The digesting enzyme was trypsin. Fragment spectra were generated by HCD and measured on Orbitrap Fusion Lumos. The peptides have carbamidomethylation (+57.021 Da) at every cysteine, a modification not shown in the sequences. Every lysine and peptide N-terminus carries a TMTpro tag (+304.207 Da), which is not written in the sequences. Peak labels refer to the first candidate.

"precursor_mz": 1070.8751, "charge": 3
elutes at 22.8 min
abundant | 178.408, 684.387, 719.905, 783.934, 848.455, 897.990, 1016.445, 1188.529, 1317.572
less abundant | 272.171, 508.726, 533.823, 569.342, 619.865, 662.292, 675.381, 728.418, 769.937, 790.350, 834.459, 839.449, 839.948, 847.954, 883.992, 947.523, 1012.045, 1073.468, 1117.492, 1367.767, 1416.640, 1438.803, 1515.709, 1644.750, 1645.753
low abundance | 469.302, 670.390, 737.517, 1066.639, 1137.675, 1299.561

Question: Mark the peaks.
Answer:
- 848.455: b10²⁺
- 1016.445: y9
- 897.990: b11²⁺
- 783.934: b9²⁺
- 684.387: b7²⁺
- 719.905: b8²⁺
- 1317.572: y12
- 1188.529: y11
- 1416.640: y13
- 272.171: y2
- 1117.492: y10
- 790.350: y7
- 947.523: b12²⁺
- 1012.045: b13²⁺
- 1515.709: y14
- 619.865: b6²⁺
- 533.823: b4²⁺
- 569.342: b5²⁺
- 839.948: b10-NH3²⁺
- 1367.767: b7
- 1438.803: b8
- 1645.753: y15+i
- 839.449: b10-H2O²⁺
- 1644.750: y15
- 508.726: y9²⁺
- 662.292: y5
- 675.381: b7-H2O²⁺
- 1137.675: b5
- 469.302: b3²⁺
- 1299.561: y12-H2O
- 737.517: b1
- 1066.639: b4

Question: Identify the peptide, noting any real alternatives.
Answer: KAEEATEAQEVVEATPEGACTEPR (99%)

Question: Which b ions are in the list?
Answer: b1, b3, b4, b5, b6, b7, b8, b9, b10, b11, b12 and b13.

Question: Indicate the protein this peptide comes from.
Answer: Surfeit locus protein 6 (SURF6, O75683), residues 170 to 193.

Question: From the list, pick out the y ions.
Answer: y2, y5, y7, y9, y10, y11, y12, y13, y14 and y15.

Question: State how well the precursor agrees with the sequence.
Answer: Expected m/z 1070.8742; deviation +0.9 ppm.